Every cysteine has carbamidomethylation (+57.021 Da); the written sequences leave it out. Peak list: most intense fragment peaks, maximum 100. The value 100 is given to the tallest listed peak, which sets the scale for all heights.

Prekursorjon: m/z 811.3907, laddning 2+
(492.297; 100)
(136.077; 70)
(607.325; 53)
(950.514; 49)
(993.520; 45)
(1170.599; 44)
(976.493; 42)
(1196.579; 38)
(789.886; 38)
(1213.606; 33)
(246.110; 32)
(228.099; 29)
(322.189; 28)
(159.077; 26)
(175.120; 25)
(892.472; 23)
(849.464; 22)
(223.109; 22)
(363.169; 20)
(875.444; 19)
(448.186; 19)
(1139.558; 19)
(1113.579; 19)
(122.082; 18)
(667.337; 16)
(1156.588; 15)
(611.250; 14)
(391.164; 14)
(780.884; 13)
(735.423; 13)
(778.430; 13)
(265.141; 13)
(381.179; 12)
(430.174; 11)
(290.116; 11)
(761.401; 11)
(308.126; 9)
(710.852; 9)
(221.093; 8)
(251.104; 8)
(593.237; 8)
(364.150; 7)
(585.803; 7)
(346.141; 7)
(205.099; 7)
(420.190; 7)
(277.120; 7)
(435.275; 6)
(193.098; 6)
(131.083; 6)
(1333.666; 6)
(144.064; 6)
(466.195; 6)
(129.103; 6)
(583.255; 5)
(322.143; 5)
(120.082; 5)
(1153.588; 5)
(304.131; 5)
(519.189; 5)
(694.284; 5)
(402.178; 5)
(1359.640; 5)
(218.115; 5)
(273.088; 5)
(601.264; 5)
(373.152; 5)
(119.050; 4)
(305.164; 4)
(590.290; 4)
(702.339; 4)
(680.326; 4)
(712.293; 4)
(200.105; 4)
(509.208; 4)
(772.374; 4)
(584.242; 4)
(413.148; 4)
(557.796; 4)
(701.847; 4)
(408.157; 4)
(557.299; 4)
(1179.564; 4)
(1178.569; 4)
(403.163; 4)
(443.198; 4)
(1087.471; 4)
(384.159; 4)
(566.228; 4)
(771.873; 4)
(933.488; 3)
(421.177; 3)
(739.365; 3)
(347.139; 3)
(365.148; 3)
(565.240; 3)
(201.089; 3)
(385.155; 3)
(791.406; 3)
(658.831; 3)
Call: unknown

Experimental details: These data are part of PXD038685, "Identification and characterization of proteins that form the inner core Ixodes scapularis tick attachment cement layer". Organisms in this study: Ixodes scapularis and Oryctolagus cuniculus. Laser-captured cement from skin cryosections extracted in urea buffer, reduced (TCEP), alkylated (iodoacetamide), trypsin-digested in solution; nanoflow reversed-phase C18 LC-MS/MS on Easy NanoLC II with Q Exactive, searched against tick and rabbit proteins. Conditions of this sample: extract: urea protein extract, trypsin digest. Digestion of the proteins employed trypsin. MS used: Q Exactive HF.